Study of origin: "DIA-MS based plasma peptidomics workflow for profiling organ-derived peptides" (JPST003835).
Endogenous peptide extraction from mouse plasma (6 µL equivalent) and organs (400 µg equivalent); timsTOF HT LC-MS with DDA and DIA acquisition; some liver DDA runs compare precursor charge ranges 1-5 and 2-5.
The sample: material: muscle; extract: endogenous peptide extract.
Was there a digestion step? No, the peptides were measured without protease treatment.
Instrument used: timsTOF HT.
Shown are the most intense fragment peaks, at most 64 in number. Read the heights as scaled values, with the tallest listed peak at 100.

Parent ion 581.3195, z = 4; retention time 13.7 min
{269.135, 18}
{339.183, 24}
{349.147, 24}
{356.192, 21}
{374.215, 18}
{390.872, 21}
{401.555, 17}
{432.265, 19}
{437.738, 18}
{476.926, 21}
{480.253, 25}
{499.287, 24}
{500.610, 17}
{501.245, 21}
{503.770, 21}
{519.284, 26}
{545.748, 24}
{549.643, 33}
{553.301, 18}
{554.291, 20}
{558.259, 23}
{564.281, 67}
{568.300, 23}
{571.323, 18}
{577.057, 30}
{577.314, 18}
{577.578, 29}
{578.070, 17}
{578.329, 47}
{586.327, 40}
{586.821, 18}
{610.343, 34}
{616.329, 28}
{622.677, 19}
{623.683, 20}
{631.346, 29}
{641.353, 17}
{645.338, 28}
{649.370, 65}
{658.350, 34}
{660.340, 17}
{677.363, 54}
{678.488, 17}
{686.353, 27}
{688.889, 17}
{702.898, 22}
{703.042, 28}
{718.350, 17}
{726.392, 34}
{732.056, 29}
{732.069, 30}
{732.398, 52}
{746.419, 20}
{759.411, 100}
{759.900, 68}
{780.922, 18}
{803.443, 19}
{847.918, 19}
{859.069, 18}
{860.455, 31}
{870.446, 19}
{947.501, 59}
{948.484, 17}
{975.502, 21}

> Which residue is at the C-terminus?
It is lysine (K).

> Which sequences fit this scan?
1. KSYGQLKSGGQLKSGGPAFGQVK - secure

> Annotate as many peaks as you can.
- 339.183: b6++
- 356.192: GGQL internal
- 437.738: b8-H2O++
- 501.245: PAFGQ internal
- 503.770: b10++
- 564.281: b5+
- 577.057: p-NH3++++
- 578.329: y5+
- 586.327: y12-NH3++
- 631.346: b19+++
- 649.370: y6+
- 660.340: b6-NH3+
- 677.363: b6+
- 703.042: y21+++
- 732.056: y22+++
- 746.419: y7+
- 759.411: y16++
- 803.443: y8+
- 860.455: y9+
- 947.501: y10+